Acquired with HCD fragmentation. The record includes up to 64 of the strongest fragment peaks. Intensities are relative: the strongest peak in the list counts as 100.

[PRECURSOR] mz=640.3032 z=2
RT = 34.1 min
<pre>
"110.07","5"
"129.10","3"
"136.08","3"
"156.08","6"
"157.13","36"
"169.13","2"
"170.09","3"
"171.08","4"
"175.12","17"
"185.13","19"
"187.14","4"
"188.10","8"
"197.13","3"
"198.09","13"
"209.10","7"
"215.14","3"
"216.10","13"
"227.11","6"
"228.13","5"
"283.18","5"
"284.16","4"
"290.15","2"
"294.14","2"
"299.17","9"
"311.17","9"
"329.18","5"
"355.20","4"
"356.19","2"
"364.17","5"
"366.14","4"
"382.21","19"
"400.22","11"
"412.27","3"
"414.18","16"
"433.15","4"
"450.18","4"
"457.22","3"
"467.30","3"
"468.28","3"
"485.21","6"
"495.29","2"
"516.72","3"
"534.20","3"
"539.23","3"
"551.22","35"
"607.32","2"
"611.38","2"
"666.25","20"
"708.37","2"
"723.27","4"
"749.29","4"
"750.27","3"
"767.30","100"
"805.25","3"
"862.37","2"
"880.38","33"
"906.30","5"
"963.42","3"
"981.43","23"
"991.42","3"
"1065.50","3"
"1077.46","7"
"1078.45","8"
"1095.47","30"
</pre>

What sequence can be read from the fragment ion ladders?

Since the precursor at m/z 640.3032 has charge 2+, its neutral mass is 1278.592 Da.

The y-ion series, read from the C-terminus, with a start of 19.018 (water plus a proton):
y1 175.12: +156.10 = R
y2 290.15: +115.03 = D
y3 450.18: +160.03 = C(+57.02)
y4 551.22: +101.04 = T
y5 666.25: +115.03 = D
y6 767.30: +101.05 = T
y7 880.38: +113.08 = L/I
y8 981.43: +101.05 = T
y9 1095.47: +114.04 = N
From: last y ion; to: whole peptide (MH+); difference: 184.13 = a mass that would fit A + L/I

Beginning at a proton (1.007), read the b ions from the N-terminus:
b2 185.13: +184.12 = a mass that would fit A + L/I
b3 299.17: +114.04 = N
b4 400.22: +101.05 = T

Sequence with mass gaps: [gap 184.12]NTLTDTC(+57.02)DR. Leu and Ile weigh the same, so both are written L.

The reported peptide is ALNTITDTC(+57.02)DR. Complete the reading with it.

Gap 184.12 -> AL (184.121)
Total: 1278.587 Da calculated, 1278.592 Da from the precursor.

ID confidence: 0.99
Peak labels:
- a2, 157.13
- y1, 175.12
- b2, 185.13
- internal-TI-CO, 187.14
- internal-NT-CO, 188.10
- internal-TI-H2O, 197.13
- internal-NT-H2O, 198.09
- internal-TI, 215.14
- internal-NT, 216.10
- internal-LN, 228.13
- y2, 290.15
- b3, 299.17
- internal-LNT-H2O, 311.17
- internal-LNT, 329.18
- b4-H2O, 382.21
- b4, 400.22
- y3-NH3, 433.15
- y3, 450.18
- b5-H2O, 495.29
- y4-NH3, 534.20
- y9-H2O++, 539.23
- y4, 551.22
- y5, 666.25
- y6-H2O, 749.29
- y6-NH3, 750.27
- y6, 767.30
- y7-H2O, 862.37
- y7, 880.38
- y8-H2O, 963.42
- y8, 981.43
- y9-H2O, 1077.46
- y9-NH3, 1078.45
- y9, 1095.47